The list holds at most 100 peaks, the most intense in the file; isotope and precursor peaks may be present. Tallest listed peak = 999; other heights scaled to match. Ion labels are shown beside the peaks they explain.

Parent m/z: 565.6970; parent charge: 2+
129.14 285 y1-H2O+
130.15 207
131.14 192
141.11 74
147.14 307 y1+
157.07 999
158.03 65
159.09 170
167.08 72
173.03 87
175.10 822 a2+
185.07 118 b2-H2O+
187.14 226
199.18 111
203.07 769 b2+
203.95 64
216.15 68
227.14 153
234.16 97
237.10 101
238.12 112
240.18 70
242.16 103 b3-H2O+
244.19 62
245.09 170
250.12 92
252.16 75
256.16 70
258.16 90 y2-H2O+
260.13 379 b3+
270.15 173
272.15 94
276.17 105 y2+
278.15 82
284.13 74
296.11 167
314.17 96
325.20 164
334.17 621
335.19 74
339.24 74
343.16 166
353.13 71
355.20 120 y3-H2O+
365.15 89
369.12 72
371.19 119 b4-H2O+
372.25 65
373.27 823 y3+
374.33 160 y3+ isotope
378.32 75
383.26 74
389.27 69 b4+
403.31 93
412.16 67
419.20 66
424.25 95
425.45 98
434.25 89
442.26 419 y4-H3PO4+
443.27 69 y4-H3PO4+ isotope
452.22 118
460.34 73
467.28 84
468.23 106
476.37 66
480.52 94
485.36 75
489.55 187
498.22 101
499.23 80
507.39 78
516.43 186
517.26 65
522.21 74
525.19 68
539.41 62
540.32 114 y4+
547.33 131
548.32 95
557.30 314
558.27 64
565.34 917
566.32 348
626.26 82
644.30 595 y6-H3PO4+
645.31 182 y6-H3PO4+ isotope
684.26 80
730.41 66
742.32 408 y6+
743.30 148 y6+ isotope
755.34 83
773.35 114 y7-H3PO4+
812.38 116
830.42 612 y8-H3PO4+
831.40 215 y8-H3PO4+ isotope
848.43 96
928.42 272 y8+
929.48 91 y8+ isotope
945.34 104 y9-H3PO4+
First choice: SDGESDS[Phospho]PEK - 0.95
PTMs: phosphorylation on S7 | Calculated monoisotopic mass: 1129.3812 Da | Precursor mass error: -1.6 ppm | Matched intensity: 43% | Taxon: Mus musculus | Observed mass: 1129.379 Da

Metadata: This sample is of Mus musculus origin. The experiment used Orbitrap Fusion Lumos as its mass spectrometer. The fragment scans are low resolution (about ±0.5 m/z).